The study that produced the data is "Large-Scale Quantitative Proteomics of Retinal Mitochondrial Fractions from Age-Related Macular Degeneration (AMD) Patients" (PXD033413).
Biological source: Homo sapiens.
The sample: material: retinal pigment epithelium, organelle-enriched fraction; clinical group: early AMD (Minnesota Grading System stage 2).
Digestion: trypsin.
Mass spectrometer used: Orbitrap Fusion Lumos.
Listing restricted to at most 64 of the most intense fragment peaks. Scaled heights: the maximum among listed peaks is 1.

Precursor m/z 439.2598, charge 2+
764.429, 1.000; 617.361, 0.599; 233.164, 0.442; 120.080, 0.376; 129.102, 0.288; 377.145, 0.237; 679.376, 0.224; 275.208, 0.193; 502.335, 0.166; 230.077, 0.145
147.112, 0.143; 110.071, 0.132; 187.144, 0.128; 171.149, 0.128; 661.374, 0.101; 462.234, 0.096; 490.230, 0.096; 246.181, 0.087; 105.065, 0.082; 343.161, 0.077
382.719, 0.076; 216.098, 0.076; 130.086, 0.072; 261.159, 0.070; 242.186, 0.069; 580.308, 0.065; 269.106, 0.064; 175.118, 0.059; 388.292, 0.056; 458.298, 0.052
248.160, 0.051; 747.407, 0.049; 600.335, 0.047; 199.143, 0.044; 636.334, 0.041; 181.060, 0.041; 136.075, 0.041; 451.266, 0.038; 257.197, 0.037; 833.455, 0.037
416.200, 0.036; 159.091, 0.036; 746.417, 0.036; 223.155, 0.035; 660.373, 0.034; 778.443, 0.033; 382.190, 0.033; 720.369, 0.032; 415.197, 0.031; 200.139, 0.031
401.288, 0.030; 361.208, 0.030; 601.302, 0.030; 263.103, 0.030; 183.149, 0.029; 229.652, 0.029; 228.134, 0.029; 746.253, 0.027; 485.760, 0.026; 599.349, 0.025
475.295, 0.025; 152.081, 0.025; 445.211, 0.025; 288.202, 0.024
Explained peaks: Imm-F at 120.080; y_1-H2O at 129.102; y_1-NH3 at 130.086; y_1 at 147.112; int NL-CO at 200.139; int NL at 228.134; int DN at 230.077; a_2 at 233.164; int LK at 242.186; y_2-H2O at 257.197; b_2 at 261.159; int FD at 263.103; y_2 at 275.208; int DNL at 343.161; int FDN at 377.145; y_6^2 at 382.719; y_3 at 388.292; a_4 at 462.234; b_4 at 490.230; y_4 at 502.335; y_5-H2O at 599.349; y_5-NH3 at 600.335; y_5 at 617.361; y_6-H2O at 746.417; y_6-NH3 at 747.407; y_6 at 764.429
Best candidate: IFDNLKK, high, 99%
PTMs: none
Theoretical neutral mass: 876.5069 Da
Precursor mass error: -2.1 ppm
Share of listed intensity explained: 69%
Backbone bonds with an ion: 6 of 6
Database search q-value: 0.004
Observed mass: 876.505 Da
Peptide ends: one end was not made by the enzyme